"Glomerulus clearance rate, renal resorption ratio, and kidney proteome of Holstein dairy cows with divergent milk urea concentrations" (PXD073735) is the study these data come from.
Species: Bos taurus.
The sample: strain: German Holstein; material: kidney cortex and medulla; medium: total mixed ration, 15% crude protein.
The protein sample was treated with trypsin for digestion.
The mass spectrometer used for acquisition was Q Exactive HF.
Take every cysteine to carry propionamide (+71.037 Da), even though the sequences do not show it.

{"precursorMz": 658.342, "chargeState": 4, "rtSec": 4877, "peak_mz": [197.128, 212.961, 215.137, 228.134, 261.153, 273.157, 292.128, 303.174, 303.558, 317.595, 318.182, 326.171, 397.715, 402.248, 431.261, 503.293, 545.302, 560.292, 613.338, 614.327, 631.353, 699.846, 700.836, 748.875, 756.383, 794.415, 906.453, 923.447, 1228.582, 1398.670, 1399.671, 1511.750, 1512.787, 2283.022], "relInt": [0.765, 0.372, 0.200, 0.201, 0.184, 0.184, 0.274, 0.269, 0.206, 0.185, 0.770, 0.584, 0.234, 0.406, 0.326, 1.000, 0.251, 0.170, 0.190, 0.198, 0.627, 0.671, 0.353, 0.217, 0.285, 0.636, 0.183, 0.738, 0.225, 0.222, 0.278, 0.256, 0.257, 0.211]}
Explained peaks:
503.29	y4
197.13	int PV
923.45	y7
699.85	b13²⁺
794.42	y6
631.35	y5
326.17	int PVE
402.25	y3
756.38	b14²⁺
1399.67	b13 isotope
292.13	int YQ
303.17	y2
1511.75	b14
397.72	y6²⁺
1398.67	b13
228.13	int VQ
614.33	y5-NH3
613.34	y5-H2O
560.29	y9²⁺
Peptide: LGLGDSVDLHVYEIPVEYQTVQR 90%
Mods: none; Chemical formula: C118H184N30O38; Matched intensity: 66%; Bond coverage: 8 of 22; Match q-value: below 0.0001; Protein: Pyroglutamyl-peptidase I (PGPEP1, A0ABI0P0F9); Location: 59-81; Organism: Bos taurus; Order not fixed by the main ion series: L1-E13, P15-V16, Q22-R23